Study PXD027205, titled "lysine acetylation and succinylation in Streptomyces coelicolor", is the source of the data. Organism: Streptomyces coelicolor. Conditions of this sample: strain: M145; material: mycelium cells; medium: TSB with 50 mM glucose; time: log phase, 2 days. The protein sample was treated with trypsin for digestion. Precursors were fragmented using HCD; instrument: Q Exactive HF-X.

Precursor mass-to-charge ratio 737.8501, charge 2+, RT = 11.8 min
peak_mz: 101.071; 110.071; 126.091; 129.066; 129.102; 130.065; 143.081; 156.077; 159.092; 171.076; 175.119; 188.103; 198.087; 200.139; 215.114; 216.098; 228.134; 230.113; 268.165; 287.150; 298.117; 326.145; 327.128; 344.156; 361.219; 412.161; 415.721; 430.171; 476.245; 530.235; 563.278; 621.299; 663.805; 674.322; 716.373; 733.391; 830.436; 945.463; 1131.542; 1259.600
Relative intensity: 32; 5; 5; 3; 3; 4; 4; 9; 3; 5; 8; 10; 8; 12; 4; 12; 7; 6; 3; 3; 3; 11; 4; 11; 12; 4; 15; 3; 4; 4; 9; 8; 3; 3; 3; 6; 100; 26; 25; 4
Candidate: NTQWDPK[Acetyl]SDSVR (confidence 0.99)
Modifications: acetylation on K7
Monoisotopic mass: 1473.6848 Da
Share of listed intensity explained: 80%
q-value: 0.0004
Source protein: BldKB, putative ABC transport system lipoprotein (bldKB, Q93IU2)
Protein positions: 275-286
Residues whose order the peaks leave open: N1-T2, P6-K7, S10-V11
Peak labels: 101.07 immonium Q, 126.09 immonium K(ac)-NH3, 159.09 immonium W, 175.12 y1, 188.10 a2, 198.09 b2-H2O, 216.10 b2, 230.11 internal TQ, 268.17 internal PK[Acetyl], 326.15 b3-H2O, 327.13 b3-NH3, 344.16 b3, 361.22 y3, 415.72 y7²⁺, 430.17 internal QWD, 476.25 y4, 530.24 b4, 563.28 y5, 621.30 y10-H2O²⁺, 830.44 y7, 945.46 y8, 1131.54 y9, 1259.60 y10